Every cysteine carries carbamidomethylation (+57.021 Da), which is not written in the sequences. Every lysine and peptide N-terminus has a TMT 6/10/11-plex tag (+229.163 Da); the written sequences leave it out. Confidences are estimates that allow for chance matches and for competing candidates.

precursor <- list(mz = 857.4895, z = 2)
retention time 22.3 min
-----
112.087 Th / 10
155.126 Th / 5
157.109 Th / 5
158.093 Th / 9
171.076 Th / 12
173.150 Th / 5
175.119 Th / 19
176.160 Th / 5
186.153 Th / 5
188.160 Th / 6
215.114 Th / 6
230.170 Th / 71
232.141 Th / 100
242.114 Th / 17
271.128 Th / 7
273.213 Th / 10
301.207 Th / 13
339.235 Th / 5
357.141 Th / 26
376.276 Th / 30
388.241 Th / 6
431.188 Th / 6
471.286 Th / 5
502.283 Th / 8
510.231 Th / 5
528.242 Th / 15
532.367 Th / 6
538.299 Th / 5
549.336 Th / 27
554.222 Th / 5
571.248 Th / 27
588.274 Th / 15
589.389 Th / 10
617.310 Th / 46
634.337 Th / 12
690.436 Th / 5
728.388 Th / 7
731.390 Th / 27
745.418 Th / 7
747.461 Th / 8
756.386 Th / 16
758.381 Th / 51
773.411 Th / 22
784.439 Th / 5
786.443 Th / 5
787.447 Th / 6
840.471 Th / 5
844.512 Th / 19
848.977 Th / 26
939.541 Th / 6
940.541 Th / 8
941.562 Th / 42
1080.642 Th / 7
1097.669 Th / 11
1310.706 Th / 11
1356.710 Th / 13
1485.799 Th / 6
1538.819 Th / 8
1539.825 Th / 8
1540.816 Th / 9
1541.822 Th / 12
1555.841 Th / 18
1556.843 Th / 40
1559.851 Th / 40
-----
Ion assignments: y1 = 376.276; y3 = 532.367; y4 = 589.389; y5 = 690.436; y6 = 747.461; y7 = 844.512; y8 = 941.562; y8++ = 471.286; y9 = 1097.669; y9++ = 549.336; b1 = 301.207; b2 = 388.241; b3 = 502.283; b4 = 617.310; b5 = 773.411; y9-NH3 = 1080.642; b5-NH3 = 756.386; a1 = 273.213; a5 = 745.418; p-NH3++ = 848.977; Imm-R-NH3 = 112.087; whole tag = 230.170
Peptide: ASNDRPPGTGGVK
Assignment confidence: very strong, 99%
Competing matches: nothing close
Modified residues: only the fixed ones
Calculated monoisotopic mass: 1712.9575 Da
Error: +4.0 ppm
Backbone bonds with an ion: 11 of 12
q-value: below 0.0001
From protein: Adenylosuccinate synthetase isozyme 1 (Adss1, P28650)
Neutral mass: 1712.964 Da

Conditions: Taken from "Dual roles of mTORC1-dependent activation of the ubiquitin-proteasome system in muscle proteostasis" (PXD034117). The sample was taken from Mus musculus. Sample details: material: skeletal muscle. Peptides were produced with trypsin as the protease. Acquisition instrument: Q Exactive HF.